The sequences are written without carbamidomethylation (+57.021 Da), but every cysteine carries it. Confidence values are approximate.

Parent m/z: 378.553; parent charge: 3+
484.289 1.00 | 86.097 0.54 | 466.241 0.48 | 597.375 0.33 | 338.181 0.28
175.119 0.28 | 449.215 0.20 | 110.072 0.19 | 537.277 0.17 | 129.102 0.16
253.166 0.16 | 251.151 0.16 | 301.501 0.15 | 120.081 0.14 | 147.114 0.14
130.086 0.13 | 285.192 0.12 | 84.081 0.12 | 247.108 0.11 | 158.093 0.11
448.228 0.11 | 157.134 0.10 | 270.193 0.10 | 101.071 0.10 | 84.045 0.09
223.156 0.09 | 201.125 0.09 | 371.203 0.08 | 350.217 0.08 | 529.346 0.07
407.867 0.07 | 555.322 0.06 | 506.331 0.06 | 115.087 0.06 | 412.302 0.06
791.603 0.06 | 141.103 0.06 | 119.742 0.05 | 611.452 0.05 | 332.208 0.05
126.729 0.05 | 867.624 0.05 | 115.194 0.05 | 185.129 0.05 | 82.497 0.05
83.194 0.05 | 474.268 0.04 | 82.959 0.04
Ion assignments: 484.289 is b4 | 86.097 is Imm-L/I | 466.241 is y3 | 597.375 is b5 | 338.181 is y2 | 175.119 is y1 | 449.215 is y3-NH3 | 537.277 is y4 | 253.166 is b2-NH3 | 158.093 is y1-NH3 | 448.228 is y3-H2O | 157.134 is int LA-CO | 270.193 is b2 | 101.071 is Imm-Q | 84.045 is Imm-Q-NH3 | 371.203 is int RVD | 185.129 is int LA
Candidate: LRVDLAQYR (almost certain)
Modifications: none
Elemental formula: C50H84N16O14
Calculated mass: 1132.6353 Da
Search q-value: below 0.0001
Protein match: ATP synthase subunit alpha (atpA, A0ABY6IC07)
Position in protein: 394-402
Order not fixed by the main ion series: L1-R2, V3-D4

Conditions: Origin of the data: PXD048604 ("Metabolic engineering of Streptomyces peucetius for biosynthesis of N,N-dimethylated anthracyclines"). The sample under study is from Streptomyces peucetius subsp. caesius. The peptides result from digestion with trypsin. MS instrument: Q Exactive HF | fragmentation: HCD.